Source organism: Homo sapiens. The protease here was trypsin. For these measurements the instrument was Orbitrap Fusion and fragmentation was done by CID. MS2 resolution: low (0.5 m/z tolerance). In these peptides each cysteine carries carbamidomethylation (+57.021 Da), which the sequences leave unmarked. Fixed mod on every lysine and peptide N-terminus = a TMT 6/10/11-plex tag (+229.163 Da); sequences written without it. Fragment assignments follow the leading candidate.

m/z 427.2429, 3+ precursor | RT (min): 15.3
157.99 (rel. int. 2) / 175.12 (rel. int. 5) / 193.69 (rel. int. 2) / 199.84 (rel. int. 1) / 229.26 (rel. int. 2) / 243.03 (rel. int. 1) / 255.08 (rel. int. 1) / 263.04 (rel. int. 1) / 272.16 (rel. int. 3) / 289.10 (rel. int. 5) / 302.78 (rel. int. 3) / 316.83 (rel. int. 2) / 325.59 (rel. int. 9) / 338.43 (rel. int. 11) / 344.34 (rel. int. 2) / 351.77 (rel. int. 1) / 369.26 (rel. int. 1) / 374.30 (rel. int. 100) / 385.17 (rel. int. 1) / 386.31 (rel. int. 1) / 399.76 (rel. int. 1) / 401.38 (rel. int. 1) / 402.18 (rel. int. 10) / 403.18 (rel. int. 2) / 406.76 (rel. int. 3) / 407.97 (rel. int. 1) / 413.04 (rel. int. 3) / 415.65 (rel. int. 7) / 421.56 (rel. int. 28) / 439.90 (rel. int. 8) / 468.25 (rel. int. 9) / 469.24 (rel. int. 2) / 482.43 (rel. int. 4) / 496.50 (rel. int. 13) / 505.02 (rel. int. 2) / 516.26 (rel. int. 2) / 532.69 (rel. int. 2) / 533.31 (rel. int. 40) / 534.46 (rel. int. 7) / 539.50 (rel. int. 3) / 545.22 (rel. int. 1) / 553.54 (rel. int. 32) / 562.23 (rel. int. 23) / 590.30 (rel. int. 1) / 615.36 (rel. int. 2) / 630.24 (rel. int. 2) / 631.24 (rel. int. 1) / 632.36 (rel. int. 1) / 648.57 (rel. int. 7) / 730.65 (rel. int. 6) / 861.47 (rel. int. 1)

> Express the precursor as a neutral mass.
Taking the proton mass 1.00728 off the m/z and then multiplying by 3 gives 1278.707 Da.

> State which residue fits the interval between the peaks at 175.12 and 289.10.
Peak-to-peak difference 113.98; matches asparagine (N), residue mass 114.04.

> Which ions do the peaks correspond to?
374.30: b4++
533.31: y4
553.54: b7++
421.56: p-H2O+++
496.50: b6++
402.18: y3
468.25: b2-NH3
439.90: b5++
534.46: y4 isotope
175.12: y1
289.10: y2
272.16: y2-NH3
193.69: b1++
316.83: b3++
615.36: b3-NH3
403.18: y3 isotope
469.24: b2-NH3 isotope

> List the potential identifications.
#1 RVFDMLNR (confidence 99%)